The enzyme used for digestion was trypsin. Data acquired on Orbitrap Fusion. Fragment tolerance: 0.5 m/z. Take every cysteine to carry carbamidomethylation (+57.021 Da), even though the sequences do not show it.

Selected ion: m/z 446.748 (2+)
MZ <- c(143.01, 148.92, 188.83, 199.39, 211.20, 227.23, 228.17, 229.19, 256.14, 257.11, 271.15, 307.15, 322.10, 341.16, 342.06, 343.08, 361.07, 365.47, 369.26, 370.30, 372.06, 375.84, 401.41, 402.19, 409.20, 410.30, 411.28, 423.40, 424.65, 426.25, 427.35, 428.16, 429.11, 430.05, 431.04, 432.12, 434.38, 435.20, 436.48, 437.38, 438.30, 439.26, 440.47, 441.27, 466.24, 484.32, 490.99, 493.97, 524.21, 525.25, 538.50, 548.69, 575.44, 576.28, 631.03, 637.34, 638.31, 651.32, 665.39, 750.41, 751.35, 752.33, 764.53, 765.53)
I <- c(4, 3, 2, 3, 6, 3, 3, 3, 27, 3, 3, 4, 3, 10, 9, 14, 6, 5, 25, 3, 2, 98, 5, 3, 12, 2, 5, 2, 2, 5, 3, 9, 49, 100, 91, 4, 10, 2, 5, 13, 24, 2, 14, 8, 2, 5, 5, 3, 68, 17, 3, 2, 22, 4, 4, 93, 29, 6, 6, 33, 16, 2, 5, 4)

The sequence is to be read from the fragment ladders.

Neutral mass 891.481 Da (precursor m/z 446.748, 2+).

Start at 19.018 (water plus a proton) and follow the y series from the C-terminus:
y2 322.10: +303.08 = a gap that may be F + R, or M(+15.99) + R (this step gives no order)
y3 409.20: +87.10 = S
y4 524.21: +115.01 = D
y5 637.34: +113.13 = L/I
y6 750.41: +113.07 = L/I
Subtracting the last y ion from MH+: 142.08 = perhaps A + A

b series, N-terminal end first, starting from the mass of a proton (1.007):
b2 143.01: +142.00 = perhaps A + A
b3 256.14: +113.13 = L/I
b4 369.26: +113.12 = L/I
b5 484.32: +115.06 = D
End of the b ladder to MH+ - H2O: 390.16 = residues left unassigned

Result: [gap 142.00]LLDS[gap 303.08], incomplete where a mass is shown. Leu and Ile weigh the same, so both are written L.

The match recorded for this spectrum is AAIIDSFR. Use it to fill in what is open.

142.00: AA, 142.074 by calculation
303.08: FR, 303.170 by calculation
Total: 891.481 Da calculated, 891.481 Da from the precursor.

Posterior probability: 0.99
Fragment ions: 322.10 [y2 +FR] | 409.20 [y3 +S] | 524.21 [y4 +D] | 637.34 [y5 +I] | 750.41 [y6 +I] | 375.84 [y6^2] | 143.01 [b2 +AA] | 256.14 [b3 +I] | 369.26 [b4 +I] | 484.32 [b5 +D] | 466.24 [b5-H2O] | 370.30 [b4+i] | 410.30 [y3+i] | 525.25 [y4+i] | 638.31 [y5+i] | 751.35 [y6+i]